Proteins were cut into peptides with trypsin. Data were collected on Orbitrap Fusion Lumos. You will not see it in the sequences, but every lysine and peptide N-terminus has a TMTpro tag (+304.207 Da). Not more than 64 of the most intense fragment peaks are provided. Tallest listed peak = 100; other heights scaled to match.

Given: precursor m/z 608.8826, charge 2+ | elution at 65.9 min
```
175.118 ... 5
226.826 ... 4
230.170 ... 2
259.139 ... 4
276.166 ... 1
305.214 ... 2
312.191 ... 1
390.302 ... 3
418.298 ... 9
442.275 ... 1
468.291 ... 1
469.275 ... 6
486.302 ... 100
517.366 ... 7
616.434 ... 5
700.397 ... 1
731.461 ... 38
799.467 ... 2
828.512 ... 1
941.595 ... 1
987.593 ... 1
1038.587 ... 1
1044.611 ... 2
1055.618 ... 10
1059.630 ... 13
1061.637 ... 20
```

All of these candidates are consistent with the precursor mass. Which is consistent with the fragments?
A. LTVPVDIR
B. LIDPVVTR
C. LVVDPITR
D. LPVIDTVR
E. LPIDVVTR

Answer: C (LVVDPITR). Matched b and y ions by option: 3 for A, 5 for B, 11 for C, 3 for D and 5 for E.

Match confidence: 99%
Annotated peaks:
  175.118 y1
  276.166 y2
  486.302 y4
  700.397 y6
  799.467 y7
  418.298 b1
  517.366 b2
  616.434 b3
  731.461 b4
  828.512 b5
  941.595 b6
  259.139 y2-NH3
  468.291 y4-H2O
  469.275 y4-NH3
  390.302 a1
  312.191 internal PIT
  305.214 tag ion